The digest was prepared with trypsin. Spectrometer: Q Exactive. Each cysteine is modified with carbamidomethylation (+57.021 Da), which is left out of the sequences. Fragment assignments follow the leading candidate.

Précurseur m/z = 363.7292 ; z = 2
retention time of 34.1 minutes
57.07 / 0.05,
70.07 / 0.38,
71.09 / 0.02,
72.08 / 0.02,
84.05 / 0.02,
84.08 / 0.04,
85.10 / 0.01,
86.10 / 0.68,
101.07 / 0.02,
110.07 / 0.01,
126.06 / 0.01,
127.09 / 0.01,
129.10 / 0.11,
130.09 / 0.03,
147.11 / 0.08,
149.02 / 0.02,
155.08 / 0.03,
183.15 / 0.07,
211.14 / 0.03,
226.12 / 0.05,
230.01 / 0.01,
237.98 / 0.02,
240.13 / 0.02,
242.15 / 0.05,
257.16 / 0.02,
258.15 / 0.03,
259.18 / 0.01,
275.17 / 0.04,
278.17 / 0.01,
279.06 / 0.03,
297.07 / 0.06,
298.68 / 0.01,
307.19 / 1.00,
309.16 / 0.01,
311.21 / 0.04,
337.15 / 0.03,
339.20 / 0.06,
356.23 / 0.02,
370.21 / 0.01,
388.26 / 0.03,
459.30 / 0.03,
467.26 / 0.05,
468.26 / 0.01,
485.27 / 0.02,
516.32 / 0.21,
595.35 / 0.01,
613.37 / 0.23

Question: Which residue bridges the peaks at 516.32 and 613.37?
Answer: They sit 97.05 apart, and that matches proline (P) (residue mass 97.05).

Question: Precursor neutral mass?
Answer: Result 725.444 Da; calc: (m/z − 1.00728) × 2.

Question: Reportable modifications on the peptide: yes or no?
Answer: Modifications to report: none.

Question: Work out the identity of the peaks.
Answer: 70.07 (immonium P), 84.05 (immonium Q-NH3), 84.08 (immonium K-NH3), 86.10 (immonium L/I), 101.07 (immonium Q), 127.09 (PG-CO internal), 129.10 (y1-H2O), 130.09 (y1-NH3), 147.11 (y1), 155.08 (PG internal), 183.15 (a2), 211.14 (b2), 226.12 (PGA internal), 242.15 (LQ internal), 257.16 (y2-H2O), 258.15 (y2-NH3), 275.17 (y2), 298.68 (y6-NH3^2), 307.19 (y6^2), 311.21 (a4), 339.20 (b4), 370.21 (GALQ internal), 388.26 (y3), 459.30 (y4), 467.26 (PGALQ internal), 516.32 (y5), 613.37 (y6)

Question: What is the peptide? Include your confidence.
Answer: LPGALQK 0.99

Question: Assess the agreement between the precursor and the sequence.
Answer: The error is +0.4 ppm, given a calculated m/z of 363.7291.

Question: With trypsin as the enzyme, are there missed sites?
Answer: There are none.